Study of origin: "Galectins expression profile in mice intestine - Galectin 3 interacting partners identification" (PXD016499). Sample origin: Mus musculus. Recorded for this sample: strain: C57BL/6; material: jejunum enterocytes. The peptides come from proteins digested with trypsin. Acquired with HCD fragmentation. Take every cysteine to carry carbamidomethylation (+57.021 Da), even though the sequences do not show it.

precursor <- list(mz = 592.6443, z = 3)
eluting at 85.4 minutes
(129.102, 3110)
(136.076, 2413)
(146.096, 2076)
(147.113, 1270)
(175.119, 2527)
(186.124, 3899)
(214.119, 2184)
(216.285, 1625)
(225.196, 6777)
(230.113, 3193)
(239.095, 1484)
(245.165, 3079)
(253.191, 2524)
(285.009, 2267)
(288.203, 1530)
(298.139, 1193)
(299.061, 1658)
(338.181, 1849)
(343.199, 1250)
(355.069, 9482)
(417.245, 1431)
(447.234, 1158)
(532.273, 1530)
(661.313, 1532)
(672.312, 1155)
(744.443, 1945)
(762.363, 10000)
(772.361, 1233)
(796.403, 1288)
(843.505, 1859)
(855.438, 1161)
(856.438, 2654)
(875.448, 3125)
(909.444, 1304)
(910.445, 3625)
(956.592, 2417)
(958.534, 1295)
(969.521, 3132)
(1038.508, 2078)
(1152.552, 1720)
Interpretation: [Delta:H(2)C(2)]-ILAGDKNYITEDELR 85%
Modified residues: an acetaldehyde adduct on the N-terminus
Theoretical neutral mass: 1774.9101 Da
Error: +0.5 ppm
From protein: Alpha-actinin-1 (Actn1, Q7TPR4)
Residues: 835-849
Observed mass: 1774.911 Da
What each peak is:
175.119,y1
288.203,y2
417.245,y3
532.273,y4
661.313,y5
762.363,y6
875.448,y7
1038.508,y8
1152.552,y9
253.191,b2
225.196,a2
136.076,Imm-Y